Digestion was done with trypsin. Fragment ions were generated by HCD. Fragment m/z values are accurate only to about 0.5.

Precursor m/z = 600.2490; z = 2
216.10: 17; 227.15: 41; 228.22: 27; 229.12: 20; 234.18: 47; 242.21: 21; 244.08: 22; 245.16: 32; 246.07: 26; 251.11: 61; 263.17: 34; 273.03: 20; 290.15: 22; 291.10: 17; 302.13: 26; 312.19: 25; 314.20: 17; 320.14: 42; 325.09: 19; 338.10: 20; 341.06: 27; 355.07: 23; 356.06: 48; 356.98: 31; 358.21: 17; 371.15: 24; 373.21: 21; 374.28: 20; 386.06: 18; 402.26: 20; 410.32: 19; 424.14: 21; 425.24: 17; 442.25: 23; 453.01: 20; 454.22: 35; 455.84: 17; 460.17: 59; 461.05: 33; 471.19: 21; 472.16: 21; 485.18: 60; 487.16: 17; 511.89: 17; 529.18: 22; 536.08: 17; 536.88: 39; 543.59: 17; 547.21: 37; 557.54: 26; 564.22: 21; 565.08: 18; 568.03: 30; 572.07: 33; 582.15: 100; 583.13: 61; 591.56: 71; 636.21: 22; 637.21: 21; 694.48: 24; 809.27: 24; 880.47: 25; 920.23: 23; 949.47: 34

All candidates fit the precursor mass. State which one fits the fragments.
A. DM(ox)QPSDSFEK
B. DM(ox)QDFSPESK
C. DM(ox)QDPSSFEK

Final answer: B, DM(ox)QDFSPESK. How many b and y ions match? 3 for A, 6 for B and 3 for C.

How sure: 0.99
Peak assignments: 216.10 (y2-H2O+), 234.18 (y2+), 245.16 (b2-H2O+), 263.17 (b2+), 373.21 (b3-H2O+), 442.25 (y4-H2O+), 460.17 (y4+), 547.21 (y5+), 591.56 (p-H2O++), 636.21 (b5-NH3+), 694.48 (y6+), 809.27 (y7+)